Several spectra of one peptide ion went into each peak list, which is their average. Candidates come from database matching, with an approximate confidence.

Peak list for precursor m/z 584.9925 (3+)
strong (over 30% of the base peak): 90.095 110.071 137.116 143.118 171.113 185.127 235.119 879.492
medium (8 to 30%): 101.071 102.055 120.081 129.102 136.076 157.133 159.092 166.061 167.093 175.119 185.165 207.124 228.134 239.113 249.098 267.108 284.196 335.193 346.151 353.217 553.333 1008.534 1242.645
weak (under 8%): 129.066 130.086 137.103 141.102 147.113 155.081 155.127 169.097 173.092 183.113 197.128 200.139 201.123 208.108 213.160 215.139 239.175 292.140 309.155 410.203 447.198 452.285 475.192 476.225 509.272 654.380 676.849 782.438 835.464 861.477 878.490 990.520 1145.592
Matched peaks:
| m/z | ion |
|---|---|
| 185.127 | y1 |
| 353.217 | y3 |
| 452.285 | y4 |
| 553.333 | y5 |
| 654.380 | y6 |
| 782.438 | y8 |
| 879.492 | y9 |
| 1008.534 | y10 |
| 1145.592 | y11 |
| 1242.645 | y12 |
| 171.113 | b2 |
| 284.196 | b3 |
| 861.477 | y9-H2O |
| 990.520 | y10-H2O |
| 676.849 | y13-H2O++ |
| 143.118 | a2 |
| 129.066 | int(GA) |
| 141.102 | int(PA-CO) |
| 155.081 | int(PG) |
| 169.097 | int(PA) |
| 173.092 | int(AT) |
| 183.113 | int(TV-H2O) |
| 185.165 | int(LV-CO) |
| 197.128 | int(VP) |
| 200.139 | int(VQ-CO) |
| 201.123 | int(TV) |
| 207.124 | int(PH-CO) |
| 213.160 | int(LV) |
| 228.134 | int(VQ) |
| 235.119 | int(PH) |
| 239.113 | int(HE-CO) |
| 249.098 | int(HE-H2O) |
| 267.108 | int(HE) |
| 101.071 | imm. Q |
| 102.055 | imm. E |
| 110.071 | imm. H |
Candidate: VALVQPHEPGATTVPAR[Label:13C(6)15N(4)]
Estimated confidence: 0.99
Chemical formula: C71[13C]6H127N19[15N]4O23
Explained intensity: 68%
Protein: Beta sliding clamp (dnaN, P0A988)
Order taken from the database: V1-A2, V4-Q5, G10-A11, P15-A16

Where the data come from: The sample analysed here came from Escherichia coli. The technique used to fragment the peptides was HCD.